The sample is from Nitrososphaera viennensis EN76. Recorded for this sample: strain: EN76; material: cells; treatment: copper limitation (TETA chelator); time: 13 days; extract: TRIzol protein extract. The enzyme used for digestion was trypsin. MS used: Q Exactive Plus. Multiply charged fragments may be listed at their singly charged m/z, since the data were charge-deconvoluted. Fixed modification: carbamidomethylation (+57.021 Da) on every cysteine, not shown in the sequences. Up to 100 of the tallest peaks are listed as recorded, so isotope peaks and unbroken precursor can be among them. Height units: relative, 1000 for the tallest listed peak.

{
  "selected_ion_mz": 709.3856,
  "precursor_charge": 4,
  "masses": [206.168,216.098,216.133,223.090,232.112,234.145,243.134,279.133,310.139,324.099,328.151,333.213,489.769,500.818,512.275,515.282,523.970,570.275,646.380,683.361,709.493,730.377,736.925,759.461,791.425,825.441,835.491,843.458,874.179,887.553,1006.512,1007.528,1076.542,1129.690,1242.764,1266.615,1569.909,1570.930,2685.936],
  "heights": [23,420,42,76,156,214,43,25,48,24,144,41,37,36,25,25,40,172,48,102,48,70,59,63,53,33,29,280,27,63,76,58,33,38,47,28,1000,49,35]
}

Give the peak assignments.
234.145 (y(2)+); 333.213 (y(3)+); 646.380 (y(6)+); 759.461 (y(7)+); 887.553 (y(8)+); 500.818 (y(9)++); 1129.690 (y(10)+); 1242.764 (y(11)+); 736.925 (y(13)++); 1569.909 (y(14)+); 523.970 (y(14)+++); 216.098 (b(2)+); 730.377 (b(7)+); 843.458 (b(8)+); 1006.512 (b(9)+); 216.133 (y(2)-H2O+); 825.441 (b(8)-H2O+); 243.134 (int EL); 310.139 (int PTE-H2O); 324.099 (int YC); 328.151 (int PTE); 570.275 (int PTELE); 683.361 (int PTELEI)

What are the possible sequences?
SQLDKGTLYCVPTELEIKLAELVSK
How sure: firm, 99%

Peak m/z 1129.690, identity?
The signal at m/z 1129.690 corresponds to y(10)+, namely the last 10 residues (EIKLAELVSK), charge 1+.

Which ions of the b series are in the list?
b2, b7, b8 and b9.

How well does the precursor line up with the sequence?
-0.5 ppm, based on a calculated m/z of 709.3860.

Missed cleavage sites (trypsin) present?
Yes, 2; the enzyme did not cut after K5 and K18.